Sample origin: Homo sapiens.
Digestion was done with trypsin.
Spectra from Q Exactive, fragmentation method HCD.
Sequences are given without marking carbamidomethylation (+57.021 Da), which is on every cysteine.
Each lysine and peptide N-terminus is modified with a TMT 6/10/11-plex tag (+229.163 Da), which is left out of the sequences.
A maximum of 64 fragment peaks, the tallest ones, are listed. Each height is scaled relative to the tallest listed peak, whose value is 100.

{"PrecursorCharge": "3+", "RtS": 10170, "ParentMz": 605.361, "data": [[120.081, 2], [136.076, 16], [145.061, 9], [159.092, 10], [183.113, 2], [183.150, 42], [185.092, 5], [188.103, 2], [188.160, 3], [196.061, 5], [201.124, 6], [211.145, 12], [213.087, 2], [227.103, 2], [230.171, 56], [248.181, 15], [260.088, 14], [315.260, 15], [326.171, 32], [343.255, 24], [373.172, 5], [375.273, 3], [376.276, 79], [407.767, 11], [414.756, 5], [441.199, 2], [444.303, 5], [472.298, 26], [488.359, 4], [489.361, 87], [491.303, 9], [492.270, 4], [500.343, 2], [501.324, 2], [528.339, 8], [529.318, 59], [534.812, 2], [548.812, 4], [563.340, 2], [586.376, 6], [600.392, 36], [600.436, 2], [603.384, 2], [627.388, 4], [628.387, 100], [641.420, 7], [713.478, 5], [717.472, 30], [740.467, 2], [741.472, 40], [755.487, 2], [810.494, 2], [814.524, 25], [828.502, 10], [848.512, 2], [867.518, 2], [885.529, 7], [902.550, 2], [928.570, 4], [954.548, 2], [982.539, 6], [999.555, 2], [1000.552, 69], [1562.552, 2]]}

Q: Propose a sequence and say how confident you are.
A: IEGVLSGDPLDLK
Match confidence: 99%
Alternative assignments: -

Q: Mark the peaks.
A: internal-SG (145.061) | internal-LS-H2O (183.113) | internal-PL-CO (183.150) | internal-DP-CO (185.092) | internal-LS (201.124) | internal-PL (211.145) | internal-DP (213.087) | intact tag (230.171) | internal-SGD (260.088) | a1 (315.260) | internal-DPL (326.171) | b1 (343.255) | internal-LSGD (373.172) | y1 (376.276) | y5²⁺ (407.767) | internal-DPLD (441.199) | a2 (444.303) | b2 (472.298) | y2 (489.361) | a3 (501.324) | b3 (529.318) | y3-H2O (586.376) | a4 (600.392) | b4 (628.387) | a5 (713.478) | y4 (717.472) | b5 (741.472) | b6-H2O (810.494) | y5 (814.524) | b6 (828.502) | b7-H2O (867.518) | b7 (885.529) | b8-H2O (982.539) | b8 (1000.552)